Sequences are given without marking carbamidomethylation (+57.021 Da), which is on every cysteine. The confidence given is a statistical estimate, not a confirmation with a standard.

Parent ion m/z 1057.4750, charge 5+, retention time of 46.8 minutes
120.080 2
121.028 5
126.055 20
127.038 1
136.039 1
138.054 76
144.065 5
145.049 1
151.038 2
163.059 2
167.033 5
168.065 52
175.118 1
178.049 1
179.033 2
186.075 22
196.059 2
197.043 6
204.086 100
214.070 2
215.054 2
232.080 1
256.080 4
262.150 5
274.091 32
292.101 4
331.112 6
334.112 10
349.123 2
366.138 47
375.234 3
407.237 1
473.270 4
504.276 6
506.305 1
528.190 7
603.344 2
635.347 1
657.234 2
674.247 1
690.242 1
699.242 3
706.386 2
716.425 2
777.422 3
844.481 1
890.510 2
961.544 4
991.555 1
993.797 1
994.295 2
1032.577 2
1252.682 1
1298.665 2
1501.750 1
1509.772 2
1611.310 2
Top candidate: VVHAVEAALAAFNAQNNGSYFQLVEISR plus an N-glycan near 2264 Da; its composition is open, taking the precursor as the M+1 isotope peak, strong
Labelled peaks:
120.080 immonium F
138.054 HexNAc fragment oxonium
144.065 HexNAc fragment oxonium
168.065 HexNAc-2H2O oxonium
175.118 y1
186.075 HexNAc-H2O oxonium
204.086 HexNAc oxonium
262.150 y2
366.138 HexHexNAc oxonium
375.234 y3
407.237 b4
504.276 y4
506.305 b5
528.190 Hex2HexNAc oxonium
603.344 y5
635.347 b6
706.386 b7
716.425 y6
777.422 b8
844.481 y7
890.510 b9
961.544 b10
991.555 y8
1032.577 b11
1298.665 y11
1509.772 Y0 2+
1611.310 Y1 2+

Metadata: Species: Equus caballus. Experimental condition: material: pregnant mare serum gonadotropin product; product: company A. Digestion of the proteins employed trypsin. The instrument in this experiment was Q Exactive.